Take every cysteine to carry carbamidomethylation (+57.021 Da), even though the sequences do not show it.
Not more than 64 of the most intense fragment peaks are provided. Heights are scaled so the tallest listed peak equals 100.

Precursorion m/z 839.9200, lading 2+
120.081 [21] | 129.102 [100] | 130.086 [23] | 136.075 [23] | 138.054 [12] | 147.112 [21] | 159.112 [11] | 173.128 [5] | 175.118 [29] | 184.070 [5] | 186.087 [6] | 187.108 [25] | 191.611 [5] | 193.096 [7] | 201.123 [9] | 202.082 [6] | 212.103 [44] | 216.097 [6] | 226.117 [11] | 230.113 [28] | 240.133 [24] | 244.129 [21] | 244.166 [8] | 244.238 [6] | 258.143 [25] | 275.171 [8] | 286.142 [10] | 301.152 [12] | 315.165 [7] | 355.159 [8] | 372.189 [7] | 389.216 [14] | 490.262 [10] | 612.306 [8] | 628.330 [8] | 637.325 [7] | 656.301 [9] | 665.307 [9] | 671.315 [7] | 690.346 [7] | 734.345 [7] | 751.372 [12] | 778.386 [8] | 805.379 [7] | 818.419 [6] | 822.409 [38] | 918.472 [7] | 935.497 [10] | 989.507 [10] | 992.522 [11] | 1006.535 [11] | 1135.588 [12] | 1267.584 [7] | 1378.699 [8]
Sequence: (carb)-SVADKEAIANFTNQK [0.99]
Formula: C71H115N21O26 | Backbone bonds with an ion: 12 of 14 | From protein: BMP-2-inducible protein kinase (BMP2K, Q9NSY1) | Location: 599-613 | Precursor neutral mass: 1677.825 Da | Residues the ladder does not order: S1-V2, D4-K5
Annotated peaks:
120.081 [21] "imm F" | 129.102 [100] "y1-18" | 130.086 [23] "y1-17" | 136.075 [23] "?" | 138.054 [12] "?" | 147.112 [21] "y1" | 159.112 [11] "?" | 173.128 [5] "?" | 175.118 [29] "?" | 184.070 [5] "?" | 186.087 [6] "int(AN)" | 187.108 [25] "?" | 191.611 [5] "?" | 193.096 [7] "?" | 201.123 [9] "?" | 202.082 [6] "?" | 212.103 [44] "b2-18" | 216.097 [6] "int(TN)" | 226.117 [11] "?" | 230.113 [28] "b2" | 240.133 [24] "?" | 244.129 [21] "int(DK)" | 244.166 [8] "?" | 244.238 [6] "?" | 258.143 [25] "y2-17" | 275.171 [8] "y2" | 286.142 [10] "int(VAD)" | 301.152 [12] "b3" | 315.165 [7] "int(ADK)" | 355.159 [8] "?" | 372.189 [7] "y3-17" | 389.216 [14] "y3" | 490.262 [10] "y4" | 612.306 [8] "?" | 628.330 [8] "?" | 637.325 [7] "y5" | 656.301 [9] "b6-17" | 665.307 [9] "?" | 671.315 [7] "?" | 690.346 [7] "?" | 734.345 [7] "y6-17" | 751.372 [12] "y6" | 778.386 [8] "?" | 805.379 [7] "y7-17" | 818.419 [6] "?" | 822.409 [38] "y7" | 918.472 [7] "y8-17" | 935.497 [10] "y8" | 989.507 [10] "y9-17" | 992.522 [11] "?" | 1006.535 [11] "y9" | 1135.588 [12] "y10" | 1267.584 [7] "?" | 1378.699 [8] "y12"

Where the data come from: Sample species: Homo sapiens. Pilot study comparing proteomics quantification strategies (label-free, tandem mass tag labelling and data-independent acquisition) on lung squamous cell carcinomas and adjacent lung tissues. This dataset is the label-free arm: four tumour and four adjacent non-tumour tissue samples, each split into 12 basic reversed-phase fractions and injected in duplicate. Sample conditions: material: lung tissue; clinical group: lung squamous cell carcinoma tumor; method: label-free LC-MS/MS, Q Exactive, basic reversed-phase fractionation; fraction: bRPLC fraction 01. Enzyme: trypsin. How were the ions fragmented? By HCD.